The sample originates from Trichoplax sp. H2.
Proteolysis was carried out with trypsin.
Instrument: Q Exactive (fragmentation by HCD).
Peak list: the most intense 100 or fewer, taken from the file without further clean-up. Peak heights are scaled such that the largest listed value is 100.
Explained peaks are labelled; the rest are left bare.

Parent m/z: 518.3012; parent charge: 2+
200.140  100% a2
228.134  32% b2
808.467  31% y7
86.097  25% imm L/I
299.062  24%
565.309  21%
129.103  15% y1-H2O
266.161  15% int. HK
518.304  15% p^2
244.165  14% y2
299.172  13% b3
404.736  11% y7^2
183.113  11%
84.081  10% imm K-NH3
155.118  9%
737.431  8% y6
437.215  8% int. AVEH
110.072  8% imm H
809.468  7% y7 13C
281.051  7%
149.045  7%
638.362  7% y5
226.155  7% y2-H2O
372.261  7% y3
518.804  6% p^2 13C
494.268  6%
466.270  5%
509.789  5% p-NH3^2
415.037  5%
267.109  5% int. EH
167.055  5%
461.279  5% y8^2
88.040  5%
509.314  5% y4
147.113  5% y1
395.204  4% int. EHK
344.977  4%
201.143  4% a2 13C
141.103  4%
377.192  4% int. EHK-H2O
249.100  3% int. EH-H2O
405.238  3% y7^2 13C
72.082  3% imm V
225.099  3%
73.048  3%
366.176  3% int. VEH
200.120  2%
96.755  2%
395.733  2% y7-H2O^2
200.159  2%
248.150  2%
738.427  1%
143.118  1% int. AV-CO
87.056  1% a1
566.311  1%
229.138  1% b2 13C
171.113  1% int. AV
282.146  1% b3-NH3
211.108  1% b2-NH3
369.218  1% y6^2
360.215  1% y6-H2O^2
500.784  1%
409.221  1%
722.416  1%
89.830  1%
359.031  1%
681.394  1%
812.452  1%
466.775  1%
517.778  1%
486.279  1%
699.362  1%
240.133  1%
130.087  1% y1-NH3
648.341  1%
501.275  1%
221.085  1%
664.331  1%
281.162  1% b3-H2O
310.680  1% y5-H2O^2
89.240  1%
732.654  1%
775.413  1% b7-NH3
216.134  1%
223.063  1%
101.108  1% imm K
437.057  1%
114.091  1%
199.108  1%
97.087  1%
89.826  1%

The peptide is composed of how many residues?
Number of residues: 9.

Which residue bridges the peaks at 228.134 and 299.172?
Peak-to-peak difference 71.038; matches alanine (A), residue mass 71.037.

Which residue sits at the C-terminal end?
Lysine, i.e. K.

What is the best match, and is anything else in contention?
NIAVEHKPK
Chance of being right: 99%

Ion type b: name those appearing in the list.
b2 and b3.

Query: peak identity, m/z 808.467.
m/z 808.467, ion y7, the last 7 residues (AVEHKPK), charge 1+.

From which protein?
Phosphatase PP2A regulatory subunit A/Splicing factor 3B subunit 1-like HEAT repeat domain-containing protein (TRIADDRAFT_35913, B3RW79, Trichoplax adhaerens), residues 114 to 122.

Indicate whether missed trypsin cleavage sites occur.
There are none.